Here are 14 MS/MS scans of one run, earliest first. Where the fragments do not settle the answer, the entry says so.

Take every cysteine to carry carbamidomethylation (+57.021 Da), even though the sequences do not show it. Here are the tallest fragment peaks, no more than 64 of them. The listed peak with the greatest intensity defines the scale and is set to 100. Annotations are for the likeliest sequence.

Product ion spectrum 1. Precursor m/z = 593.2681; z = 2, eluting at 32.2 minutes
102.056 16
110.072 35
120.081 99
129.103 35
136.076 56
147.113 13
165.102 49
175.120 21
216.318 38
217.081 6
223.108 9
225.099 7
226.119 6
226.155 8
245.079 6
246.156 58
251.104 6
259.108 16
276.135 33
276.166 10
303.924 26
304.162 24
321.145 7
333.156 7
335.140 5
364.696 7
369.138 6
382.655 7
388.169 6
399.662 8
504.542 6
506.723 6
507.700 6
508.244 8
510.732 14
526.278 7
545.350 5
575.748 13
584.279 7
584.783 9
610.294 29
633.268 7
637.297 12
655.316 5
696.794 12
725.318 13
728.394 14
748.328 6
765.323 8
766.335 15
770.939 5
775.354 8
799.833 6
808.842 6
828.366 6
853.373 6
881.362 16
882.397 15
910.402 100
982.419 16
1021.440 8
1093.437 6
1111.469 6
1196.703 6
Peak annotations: immonium F at 120.081; immonium Y at 136.076; y1 at 175.120; b2-NH3 at 259.108; b2 at 276.135; y2 at 276.166; b3 at 333.156; y9-H2O^2 at 510.732; y5 at 610.294; b6 at 633.268; y6 at 725.318; y7 at 853.373; y8 at 910.402; y9-NH3 at 1021.440
Best candidate: FQGQN[Deamidated]GNYTR, probability 0.99

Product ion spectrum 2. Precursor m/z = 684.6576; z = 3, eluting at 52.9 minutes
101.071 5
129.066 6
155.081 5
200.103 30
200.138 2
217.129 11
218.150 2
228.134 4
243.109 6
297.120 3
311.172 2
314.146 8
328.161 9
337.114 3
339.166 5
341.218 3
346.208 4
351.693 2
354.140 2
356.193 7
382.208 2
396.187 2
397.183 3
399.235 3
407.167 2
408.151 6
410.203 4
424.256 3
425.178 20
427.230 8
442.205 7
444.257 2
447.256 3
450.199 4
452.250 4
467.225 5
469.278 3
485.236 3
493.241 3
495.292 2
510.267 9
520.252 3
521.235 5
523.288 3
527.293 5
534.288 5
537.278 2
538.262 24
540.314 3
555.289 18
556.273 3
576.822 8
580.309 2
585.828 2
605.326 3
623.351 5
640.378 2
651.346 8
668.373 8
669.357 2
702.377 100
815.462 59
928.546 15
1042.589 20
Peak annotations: a2 at 101.071; b2 at 129.066; b3 at 200.103; y2-H2O at 200.138; y2 at 218.150; int GGL at 228.134; int QGG at 243.109; int AQGG at 314.146; b4 at 328.161; int QGGL at 356.193; b6-NH3 at 425.178; b6 at 442.205; a7 at 527.293; b7-H2O at 537.278; b7-NH3 at 538.262; b7 at 555.289
Best candidate: GAAQGGLDTSN[Deamidated]AALTGTMDTAK, probability 0.50; alternatively something unlisted, probability 0.50

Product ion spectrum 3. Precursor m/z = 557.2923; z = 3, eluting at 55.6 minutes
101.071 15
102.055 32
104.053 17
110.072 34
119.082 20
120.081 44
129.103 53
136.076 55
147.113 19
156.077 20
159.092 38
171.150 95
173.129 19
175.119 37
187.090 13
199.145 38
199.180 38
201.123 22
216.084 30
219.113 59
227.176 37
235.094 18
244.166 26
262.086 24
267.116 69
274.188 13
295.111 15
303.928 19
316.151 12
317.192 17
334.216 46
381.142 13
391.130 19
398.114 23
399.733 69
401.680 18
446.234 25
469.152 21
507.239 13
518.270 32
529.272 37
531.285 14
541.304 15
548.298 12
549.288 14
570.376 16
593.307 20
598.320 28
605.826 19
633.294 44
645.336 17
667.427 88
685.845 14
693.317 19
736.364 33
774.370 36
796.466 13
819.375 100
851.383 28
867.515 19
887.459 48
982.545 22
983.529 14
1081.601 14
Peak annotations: immonium E at 102.055; a2 at 171.150; y1 at 175.119; b2 at 199.145; y6^2 at 334.216; int TCE at 391.130; y10^2 at 541.304; y5 at 570.376; y11^2 at 605.826; y6 at 667.427; y12^2 at 685.845; y13^2 at 736.364; y7 at 796.466; y8 at 867.515; y10 at 1081.601
Best candidate: VVTCEVDAEPPKLGR, probability 0.99

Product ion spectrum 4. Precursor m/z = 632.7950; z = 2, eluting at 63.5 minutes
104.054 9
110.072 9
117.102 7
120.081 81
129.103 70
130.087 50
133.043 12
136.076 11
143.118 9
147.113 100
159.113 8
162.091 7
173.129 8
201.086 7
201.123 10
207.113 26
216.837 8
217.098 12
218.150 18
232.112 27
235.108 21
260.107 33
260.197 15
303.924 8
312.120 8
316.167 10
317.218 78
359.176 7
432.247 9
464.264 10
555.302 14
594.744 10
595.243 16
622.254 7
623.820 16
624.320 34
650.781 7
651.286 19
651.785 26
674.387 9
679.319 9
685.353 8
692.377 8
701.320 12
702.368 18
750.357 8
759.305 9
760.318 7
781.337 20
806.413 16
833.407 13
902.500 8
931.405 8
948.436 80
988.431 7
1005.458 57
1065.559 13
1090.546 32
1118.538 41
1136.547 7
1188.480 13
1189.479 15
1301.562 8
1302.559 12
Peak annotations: immonium F at 120.081; b3-H2O at 312.120; y4 at 464.264; y6 at 692.377; y7 at 806.413
Best candidate: EEAENN[Deamidated]LAAFR, probability 0.40; alternatively something unlisted, probability 0.60

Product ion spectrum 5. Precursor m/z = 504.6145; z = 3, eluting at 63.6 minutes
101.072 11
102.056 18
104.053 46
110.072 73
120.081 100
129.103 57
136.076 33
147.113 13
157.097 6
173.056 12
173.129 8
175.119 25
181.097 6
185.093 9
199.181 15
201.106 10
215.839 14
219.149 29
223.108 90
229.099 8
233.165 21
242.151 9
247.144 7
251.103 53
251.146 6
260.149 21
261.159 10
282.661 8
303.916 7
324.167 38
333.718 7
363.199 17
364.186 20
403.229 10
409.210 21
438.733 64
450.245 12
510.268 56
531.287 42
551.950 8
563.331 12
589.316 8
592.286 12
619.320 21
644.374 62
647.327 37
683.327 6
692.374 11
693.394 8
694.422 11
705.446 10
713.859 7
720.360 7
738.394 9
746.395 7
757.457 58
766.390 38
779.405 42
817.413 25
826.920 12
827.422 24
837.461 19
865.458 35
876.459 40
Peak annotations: immonium Q at 101.072; immonium E at 102.056; immonium M at 104.053; y1-H2O at 129.103; y1 at 147.113; b6-NH3^2 at 282.661; y7^2 at 409.210; b6-H2O at 563.331; y5 at 589.316; b7 at 694.422; y6 at 720.360; y7 at 817.413
Best candidate: LKGQGPLPMEAIEK with an M+1 precursor, probability 0.60; alternatively TTVRHPIRTSTDK, probability 0.05; alternatively something unlisted, probability 0.35
The evidence is split between these peptides.

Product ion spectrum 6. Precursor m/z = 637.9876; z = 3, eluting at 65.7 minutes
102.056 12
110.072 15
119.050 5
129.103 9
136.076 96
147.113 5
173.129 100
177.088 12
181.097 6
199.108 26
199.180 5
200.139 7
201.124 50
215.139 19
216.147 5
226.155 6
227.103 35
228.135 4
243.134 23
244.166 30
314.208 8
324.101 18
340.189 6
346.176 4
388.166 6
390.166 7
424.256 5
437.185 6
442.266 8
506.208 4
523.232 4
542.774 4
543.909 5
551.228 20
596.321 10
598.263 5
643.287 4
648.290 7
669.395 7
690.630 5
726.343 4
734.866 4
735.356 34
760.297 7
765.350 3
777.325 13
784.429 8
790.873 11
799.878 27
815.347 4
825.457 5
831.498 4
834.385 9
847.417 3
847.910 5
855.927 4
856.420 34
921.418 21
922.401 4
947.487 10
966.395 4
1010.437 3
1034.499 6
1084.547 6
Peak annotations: immonium E at 102.056; immonium H at 110.072; y1-H2O at 129.103; immonium Y at 136.076; y1 at 147.113; a2 at 173.129; int PT-H2O at 181.097; int PT at 199.108; int NL-CO at 200.139; b2 at 201.124; int LE-CO at 215.139; y2-H2O at 226.155; int NL at 228.135; int LE at 243.134; y2 at 244.166; b3 at 314.208; y4-H2O at 424.256; y4 at 442.266; y9^2 at 542.774; y6 at 669.395; y13^2 at 735.356; y7 at 784.429; y14-H2O^2 at 790.873; y14^2 at 799.878; y15-H2O^2 at 847.417; y15-NH3^2 at 847.910; y15^2 at 856.420; y8 at 947.487; y9 at 1084.547
Best candidate: SLLEGQEAHYN[Deamidated]NLPTPK, probability 0.95

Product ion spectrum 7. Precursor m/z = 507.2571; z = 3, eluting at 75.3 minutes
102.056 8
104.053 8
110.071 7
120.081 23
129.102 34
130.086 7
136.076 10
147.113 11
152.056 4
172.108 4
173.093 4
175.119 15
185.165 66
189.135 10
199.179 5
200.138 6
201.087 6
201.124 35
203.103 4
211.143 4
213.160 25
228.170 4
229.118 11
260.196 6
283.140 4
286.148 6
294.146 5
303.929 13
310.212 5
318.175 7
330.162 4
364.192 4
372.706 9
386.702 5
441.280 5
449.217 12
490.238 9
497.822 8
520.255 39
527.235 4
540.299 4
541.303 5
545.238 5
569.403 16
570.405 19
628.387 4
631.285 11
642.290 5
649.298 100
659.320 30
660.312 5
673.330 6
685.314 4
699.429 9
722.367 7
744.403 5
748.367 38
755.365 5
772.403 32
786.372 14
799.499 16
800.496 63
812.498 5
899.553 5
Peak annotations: immonium E at 102.056; immonium M at 104.053; y1 at 175.119; b2-NH3 at 211.143; b2 at 228.170; y2 at 318.175; b6^2 at 330.162; b7^2 at 386.702; y3 at 449.217; y4 at 520.255; y5-H2O at 631.285; b6-NH3 at 642.290; y5 at 649.298; b6 at 659.320; b12^2 at 673.330; a7 at 744.403; y6 at 748.367; b7 at 772.403
Best candidate: VKEGMNIVEAME[Methyl]R, probability 0.70; alternatively VKEGMNIVEAMER[Methyl], probability 0.20
Same sequence; the site is what is uncertain.

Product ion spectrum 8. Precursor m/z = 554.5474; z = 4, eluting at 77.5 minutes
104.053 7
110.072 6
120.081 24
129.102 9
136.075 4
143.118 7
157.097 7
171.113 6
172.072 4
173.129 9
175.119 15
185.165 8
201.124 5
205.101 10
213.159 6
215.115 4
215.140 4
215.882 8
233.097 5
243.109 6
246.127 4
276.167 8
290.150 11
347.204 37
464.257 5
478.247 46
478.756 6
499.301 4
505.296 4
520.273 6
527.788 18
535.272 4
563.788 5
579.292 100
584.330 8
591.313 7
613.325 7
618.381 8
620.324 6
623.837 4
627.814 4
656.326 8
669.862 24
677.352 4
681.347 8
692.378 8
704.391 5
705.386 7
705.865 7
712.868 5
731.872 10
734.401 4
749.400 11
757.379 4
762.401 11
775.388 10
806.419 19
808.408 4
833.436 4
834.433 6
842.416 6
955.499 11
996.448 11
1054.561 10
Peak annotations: immonium M at 104.053; immonium H at 110.072; immonium Y at 136.075; int LG-CO at 143.118; int LG at 171.113; int GGG at 172.072; y1 at 175.119; int VL-CO at 185.165; int TM-CO at 205.101; int VL at 213.159; int IT at 215.140; int TM at 233.097; int GGGA at 243.109; y2 at 276.167; y5^2 at 290.150; y3 at 347.204; y4 at 478.247; b9^2 at 527.788; y5 at 579.292; b10^2 at 584.330; b13^2 at 669.862; y6 at 692.378; b14^2 at 705.386; y7 at 749.400; b16^2 at 762.401; y8 at 806.419; b7 at 842.416; b8 at 955.499; b9 at 1054.561
Best candidate: AKNHYEVLVLGGGAGGITMATR, probability 0.99

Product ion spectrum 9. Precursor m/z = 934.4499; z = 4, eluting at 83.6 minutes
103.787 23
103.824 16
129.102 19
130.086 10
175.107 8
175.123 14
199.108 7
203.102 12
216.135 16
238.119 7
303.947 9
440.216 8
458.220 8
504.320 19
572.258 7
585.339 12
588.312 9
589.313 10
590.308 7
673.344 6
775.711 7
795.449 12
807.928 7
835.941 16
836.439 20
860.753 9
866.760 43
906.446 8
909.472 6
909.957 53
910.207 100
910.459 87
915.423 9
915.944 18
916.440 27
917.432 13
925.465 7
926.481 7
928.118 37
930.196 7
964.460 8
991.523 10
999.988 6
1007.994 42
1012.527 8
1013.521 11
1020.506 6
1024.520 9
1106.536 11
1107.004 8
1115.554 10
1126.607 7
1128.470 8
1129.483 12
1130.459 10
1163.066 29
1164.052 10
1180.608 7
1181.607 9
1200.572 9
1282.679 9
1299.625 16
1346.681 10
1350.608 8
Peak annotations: b5 at 585.339; b11-H3PO4^2 at 590.308; prec-H3PO4^4 at 909.957; prec-H3PO4^4 iso1 at 910.207; prec-H3PO4^4 iso2 at 910.459; b25^3 at 915.423; y16^2 at 915.944; y16^2 iso1 at 916.440; prec-NH3^4 at 930.196; y8 at 991.523; y18^2 at 1007.994; y9 at 1106.536; y20^2 at 1115.554; y11 at 1350.608
Best candidate: SVERLPS[Phospho]VEEAEVSKPSPPASKDEDEDFQAILR, probability 0.70; alternatively S[Phospho]VERLPSVEEAEVSKPSPPASKDEDEDFQAILR, probability 0.10; alternatively something unlisted, probability 0.20
Same sequence; the site is what is uncertain.

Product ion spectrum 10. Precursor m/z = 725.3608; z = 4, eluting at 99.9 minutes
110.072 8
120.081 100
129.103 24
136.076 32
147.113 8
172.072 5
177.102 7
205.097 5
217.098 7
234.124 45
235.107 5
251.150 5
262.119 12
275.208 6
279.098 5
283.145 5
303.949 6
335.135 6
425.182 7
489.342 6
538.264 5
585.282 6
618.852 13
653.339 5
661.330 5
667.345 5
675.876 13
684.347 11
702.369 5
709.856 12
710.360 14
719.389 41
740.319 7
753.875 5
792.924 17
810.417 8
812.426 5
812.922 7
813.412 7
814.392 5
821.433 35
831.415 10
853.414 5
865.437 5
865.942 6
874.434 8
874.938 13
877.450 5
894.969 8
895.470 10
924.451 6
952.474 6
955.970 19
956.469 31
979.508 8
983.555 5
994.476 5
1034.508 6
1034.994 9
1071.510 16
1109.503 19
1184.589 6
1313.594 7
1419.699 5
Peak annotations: immonium H at 110.072; immonium F at 120.081; y1-H2O at 129.103; immonium Y at 136.076; y1 at 147.113; b2 at 172.072; int FG-CO at 177.102; int FG at 205.097; int FS-H2O at 217.098; int FS at 235.107; int LH at 251.150; y2 at 275.208; int YD at 279.098; b3 at 335.135; y4 at 489.342; b5 at 585.282; y11^2 at 618.852; y12^2 at 675.876; b6 at 684.347; y13^2 at 719.389; y14^2 at 792.924; y15-H2O^2 at 812.426; y15-NH3^2 at 812.922; b7-H2O at 813.412; b7-NH3 at 814.392; y15^2 at 821.433; b7 at 831.415; y16^2 at 894.969; y16^2 iso1 at 895.470; y17^2 at 952.474; y8 at 983.555; b8 at 994.476; b9 at 1109.503; b11 at 1313.594
Best candidate: NGYLHVFYDFGFSNGPVHLEDTLKK with an M+1 precursor, probability 0.99

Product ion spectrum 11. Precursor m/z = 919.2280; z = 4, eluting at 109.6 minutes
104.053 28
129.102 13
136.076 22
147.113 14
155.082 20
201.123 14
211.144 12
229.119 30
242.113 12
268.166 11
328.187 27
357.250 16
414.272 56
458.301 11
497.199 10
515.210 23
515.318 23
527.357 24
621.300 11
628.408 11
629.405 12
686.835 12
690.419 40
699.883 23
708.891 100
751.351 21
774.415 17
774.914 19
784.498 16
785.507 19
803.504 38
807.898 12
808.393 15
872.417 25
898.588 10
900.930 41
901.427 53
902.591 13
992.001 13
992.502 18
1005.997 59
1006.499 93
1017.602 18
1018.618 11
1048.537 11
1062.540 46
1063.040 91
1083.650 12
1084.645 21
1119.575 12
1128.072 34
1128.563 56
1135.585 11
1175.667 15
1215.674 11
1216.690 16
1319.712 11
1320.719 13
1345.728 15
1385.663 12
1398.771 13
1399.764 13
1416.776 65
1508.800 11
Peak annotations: immonium M at 104.053; b2^2 at 129.102; immonium Y at 136.076; y1 at 147.113; int GP at 155.082; int LD-CO at 201.123; int PL at 211.144; int LD at 229.119; int PGS at 242.113; int GPL at 268.166; int DVL at 328.187; y3 at 357.250; y4 at 414.272; int PGSGTD at 515.210; y5 at 527.357; b12^2 at 686.835; y6 at 690.419; y14-H2O^2 at 699.883; y14^2 at 708.891; b13^2 at 751.351; y15^2 at 774.415; y15^2 iso1 at 774.914; y7 at 803.504; b14^2 at 807.898; b14^2 iso1 at 808.393; b15^2 at 872.417; b16^2 at 900.930; b16^2 iso1 at 901.427; b18^2 at 1005.997; b18^2 iso1 at 1006.499; y9 at 1017.602; b19^2 at 1062.540; b19^2 iso1 at 1063.040; y11 at 1175.667; y13 at 1319.712; y13 iso1 at 1320.719; y14-H2O at 1398.771; y14-H2O iso1 at 1399.764; y14 at 1416.776
Best candidate: KKLDDQSEDEALELEGPLIMPGSGTDVLYIGPLK with an M+3 precursor, probability 0.99

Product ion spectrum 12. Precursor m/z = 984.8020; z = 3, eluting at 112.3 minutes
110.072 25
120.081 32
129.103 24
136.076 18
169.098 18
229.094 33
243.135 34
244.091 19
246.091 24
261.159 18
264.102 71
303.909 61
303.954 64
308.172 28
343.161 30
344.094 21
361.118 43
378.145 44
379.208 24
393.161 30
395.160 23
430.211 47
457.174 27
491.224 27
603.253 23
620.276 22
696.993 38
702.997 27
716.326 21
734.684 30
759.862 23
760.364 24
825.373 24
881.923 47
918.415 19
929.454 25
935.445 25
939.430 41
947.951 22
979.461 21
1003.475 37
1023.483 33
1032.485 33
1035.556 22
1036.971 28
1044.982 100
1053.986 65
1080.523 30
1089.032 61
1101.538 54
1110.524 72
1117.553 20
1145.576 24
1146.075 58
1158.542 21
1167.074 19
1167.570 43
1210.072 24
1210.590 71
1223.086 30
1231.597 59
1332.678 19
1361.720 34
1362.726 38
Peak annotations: immonium H at 110.072; int NN at 229.094; int LE at 243.135; int EN at 244.091; y2-H2O at 246.091; y2 at 264.102; b3 at 308.172; y3-NH3 at 361.118; y3 at 378.145; b4 at 379.208; y4 at 491.224; y5-NH3 at 603.253; y5 at 620.276; y6-NH3 at 716.326; b13^2 at 759.862; b13^2 iso1 at 760.364; b14^2 at 825.373; b15^2 at 881.923; b16^2 at 939.430; b17^2 at 1003.475; b18-H2O^2 at 1044.982; b18^2 at 1053.986; b19-H2O^2 at 1101.538; b19^2 at 1110.524; b20-NH3^2 at 1158.542; b20^2 at 1167.074; b20^2 iso1 at 1167.570; b21-NH3^2 at 1223.086; b21^2 at 1231.597
Best candidate: VAHAK[Carbamyl]EENLSMHQMLDQTLLELNNM, probability 0.80; alternatively something unlisted, probability 0.20

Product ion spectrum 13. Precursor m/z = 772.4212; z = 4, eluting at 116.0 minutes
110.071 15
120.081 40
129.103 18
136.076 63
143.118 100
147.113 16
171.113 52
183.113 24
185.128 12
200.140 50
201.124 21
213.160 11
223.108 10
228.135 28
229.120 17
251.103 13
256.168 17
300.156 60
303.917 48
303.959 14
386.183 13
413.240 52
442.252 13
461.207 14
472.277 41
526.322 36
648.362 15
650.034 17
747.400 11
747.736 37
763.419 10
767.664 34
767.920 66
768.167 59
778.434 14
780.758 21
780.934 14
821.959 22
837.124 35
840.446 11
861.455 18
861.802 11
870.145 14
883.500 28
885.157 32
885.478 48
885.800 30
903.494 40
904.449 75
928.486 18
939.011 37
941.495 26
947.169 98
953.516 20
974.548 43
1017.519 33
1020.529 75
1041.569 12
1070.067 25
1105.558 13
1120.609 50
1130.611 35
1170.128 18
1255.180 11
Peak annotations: immonium H at 110.071; immonium F at 120.081; immonium Y at 136.076; a2 at 200.140; b2 at 228.135; int GEI at 300.156; b4-NH3 at 461.207; b7 at 747.400; prec-H2O^4 at 767.664; prec-NH3^4 at 767.920; prec-NH3^4 iso1 at 768.167; y14^2 at 778.434; y15^2 at 821.959; y23^3 at 837.124; b24^3 at 870.145; y16^2 at 903.494; y17^2 at 939.011; y26^3 at 953.516; y18^2 at 1020.529; y19^2 at 1070.067; y20^2 at 1120.609; y21^2 at 1170.128; y23^2 at 1255.180
Best candidate: QVSYVGLVTVYAYSHSVSLVRGEIGFVR with an M+1 precursor, probability 0.90

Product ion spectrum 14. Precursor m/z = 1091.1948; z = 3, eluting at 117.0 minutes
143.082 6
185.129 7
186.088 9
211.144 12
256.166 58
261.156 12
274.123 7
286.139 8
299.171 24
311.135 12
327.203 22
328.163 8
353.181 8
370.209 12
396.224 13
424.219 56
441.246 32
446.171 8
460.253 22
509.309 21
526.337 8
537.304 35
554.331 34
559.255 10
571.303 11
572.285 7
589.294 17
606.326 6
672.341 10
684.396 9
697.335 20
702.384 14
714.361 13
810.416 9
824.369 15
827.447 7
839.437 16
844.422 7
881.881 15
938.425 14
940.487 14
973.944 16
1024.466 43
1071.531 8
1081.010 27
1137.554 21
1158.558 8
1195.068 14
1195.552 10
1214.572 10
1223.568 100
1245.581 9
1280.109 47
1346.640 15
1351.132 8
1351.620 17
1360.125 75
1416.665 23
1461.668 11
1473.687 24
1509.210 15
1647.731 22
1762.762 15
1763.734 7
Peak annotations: no assignments
Best candidate: not identified

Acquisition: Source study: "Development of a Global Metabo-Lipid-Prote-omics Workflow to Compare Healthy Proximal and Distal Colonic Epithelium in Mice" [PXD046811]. The sample is from Mus musculus. Sample details: genotype: wild type; health: healthy. The protein sample was treated with trypsin for digestion. The peptide ions were fragmented by HCD; the mass spectrometer was Q Exactive HF-X.